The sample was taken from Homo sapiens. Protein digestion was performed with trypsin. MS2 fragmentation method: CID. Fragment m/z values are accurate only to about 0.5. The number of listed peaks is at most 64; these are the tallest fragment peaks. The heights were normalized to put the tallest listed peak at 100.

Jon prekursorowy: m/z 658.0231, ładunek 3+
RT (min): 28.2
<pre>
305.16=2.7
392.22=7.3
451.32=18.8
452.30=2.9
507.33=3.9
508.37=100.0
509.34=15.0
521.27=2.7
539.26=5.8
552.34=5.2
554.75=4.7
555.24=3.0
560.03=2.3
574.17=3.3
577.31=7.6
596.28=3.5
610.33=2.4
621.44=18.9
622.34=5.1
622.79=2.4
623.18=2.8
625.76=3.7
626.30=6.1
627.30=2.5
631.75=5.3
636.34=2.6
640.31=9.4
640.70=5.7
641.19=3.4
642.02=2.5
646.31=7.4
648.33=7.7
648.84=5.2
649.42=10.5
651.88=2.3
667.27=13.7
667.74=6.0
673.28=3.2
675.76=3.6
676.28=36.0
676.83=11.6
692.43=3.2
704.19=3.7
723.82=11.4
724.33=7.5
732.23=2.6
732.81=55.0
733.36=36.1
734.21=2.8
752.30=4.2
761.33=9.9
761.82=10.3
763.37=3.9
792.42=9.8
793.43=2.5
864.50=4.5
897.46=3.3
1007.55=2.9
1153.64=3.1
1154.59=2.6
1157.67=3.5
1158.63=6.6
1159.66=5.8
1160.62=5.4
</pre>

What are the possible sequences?
#1 [+304.2071]-GSGAAGSSQTGDALGK[+304.2071] [0.99]

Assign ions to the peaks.
451.32 (y1) | 508.37 (y2) | 621.44 (y3) | 692.43 (y4) | 864.50 (y6) | 577.31 (b4) | 648.33 (b5) | 792.42 (b7) | 1007.55 (b9) | 554.75 (b10^2) | 676.28 (b13^2) | 732.81 (b14^2) | 761.82 (b15^2) | 667.27 (b13-H2O^2) | 723.82 (b14-H2O^2) | 452.30 (y1 M+1) | 509.34 (y2 M+1) | 622.34 (y3 M+1) | 793.43 (b7 M+1)

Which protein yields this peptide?
Transcription factor 4 (TCF4, P15884), residues 311 to 326.